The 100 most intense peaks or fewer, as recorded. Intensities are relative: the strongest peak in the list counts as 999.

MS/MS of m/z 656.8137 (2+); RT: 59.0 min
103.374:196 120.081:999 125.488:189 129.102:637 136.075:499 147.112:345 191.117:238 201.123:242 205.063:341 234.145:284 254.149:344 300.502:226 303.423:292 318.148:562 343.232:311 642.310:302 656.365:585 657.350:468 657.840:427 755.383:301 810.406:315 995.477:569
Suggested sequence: M[+15.9949]GLNAAEQFTSK 90%
Modified residues: oxidation on M1 | Chemical formula: C55H89N15O20S | Mass error: -0.0 ppm | Matched intensity: 51% | Backbone bonds with an ion: 5 of 11 | Protein: HPr kinase/phosphorylase (hprK, A0ABM5M1I9) | Protein's organism: Bacillus atrophaeus
Peak labels: imm F (120.081) | y1-H2O (129.102) | y1 (147.112) | b2 (205.063) | y2 (234.145) | b3-CH4SO (254.149) | b3 (318.148) | y7 (810.406) | y9 (995.477)

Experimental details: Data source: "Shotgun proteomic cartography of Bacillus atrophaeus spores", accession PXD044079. Derived from Bacillus atrophaeus ATCC 9372. Sample details: strain: ATCC 9372; material: spores; extract: SDS-PAGE single band, trypsin digest. Proteolysis was carried out with trypsin. Data were collected on Q Exactive HF.